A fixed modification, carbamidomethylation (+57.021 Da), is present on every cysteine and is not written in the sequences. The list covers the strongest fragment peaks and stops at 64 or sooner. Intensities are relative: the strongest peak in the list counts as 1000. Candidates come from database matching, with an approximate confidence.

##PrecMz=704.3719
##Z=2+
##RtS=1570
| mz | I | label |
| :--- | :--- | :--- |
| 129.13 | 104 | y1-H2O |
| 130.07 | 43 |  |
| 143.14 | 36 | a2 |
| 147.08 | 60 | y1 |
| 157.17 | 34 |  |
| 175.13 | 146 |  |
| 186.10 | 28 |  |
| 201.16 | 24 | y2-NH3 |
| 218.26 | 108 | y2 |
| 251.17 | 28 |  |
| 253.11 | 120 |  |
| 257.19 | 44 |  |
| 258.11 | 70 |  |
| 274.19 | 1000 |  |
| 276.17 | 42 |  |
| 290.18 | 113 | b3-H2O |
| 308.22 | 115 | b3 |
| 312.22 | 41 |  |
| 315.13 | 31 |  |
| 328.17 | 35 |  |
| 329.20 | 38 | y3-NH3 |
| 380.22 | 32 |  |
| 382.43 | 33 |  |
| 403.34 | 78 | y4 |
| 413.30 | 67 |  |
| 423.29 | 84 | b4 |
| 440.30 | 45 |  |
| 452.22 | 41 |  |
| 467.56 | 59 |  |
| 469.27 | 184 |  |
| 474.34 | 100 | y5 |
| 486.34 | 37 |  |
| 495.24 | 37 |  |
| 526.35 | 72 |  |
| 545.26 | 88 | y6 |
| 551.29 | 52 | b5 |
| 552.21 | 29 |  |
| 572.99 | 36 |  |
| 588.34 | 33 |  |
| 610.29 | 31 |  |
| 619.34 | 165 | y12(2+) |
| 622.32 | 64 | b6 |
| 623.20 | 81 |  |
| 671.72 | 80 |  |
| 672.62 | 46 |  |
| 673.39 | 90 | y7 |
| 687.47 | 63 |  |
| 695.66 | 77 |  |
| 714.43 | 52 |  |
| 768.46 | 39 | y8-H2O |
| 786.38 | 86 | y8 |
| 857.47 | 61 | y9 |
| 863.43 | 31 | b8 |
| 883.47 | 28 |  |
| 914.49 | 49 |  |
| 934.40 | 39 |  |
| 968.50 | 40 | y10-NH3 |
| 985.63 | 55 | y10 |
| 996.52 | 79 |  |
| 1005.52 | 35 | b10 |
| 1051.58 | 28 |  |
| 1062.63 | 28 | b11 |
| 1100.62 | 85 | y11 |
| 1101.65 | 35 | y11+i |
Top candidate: GLHDQALQAAGQAK
Estimated confidence: very high, 99%
Lower-ranked matches: -
Mods: none
Formula: C59H98N20O20
Error: +1.9 ppm
Explained intensity: 38%
Bonds covered: 12 of 13
Taxon: Mycolicibacterium smegmatis
Observed mass: 1406.729 Da

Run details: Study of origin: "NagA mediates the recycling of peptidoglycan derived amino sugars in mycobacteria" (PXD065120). The specimen is from Mycolicibacterium smegmatis. Sample conditions: material: whole cells; medium: Middlebrook 7H9; time: mid-exponential phase (OD600 0.8); genotype: wild type. Proteins were digested with trypsin. The instrument used was Orbitrap Fusion. Fragment tolerance: 0.5 m/z.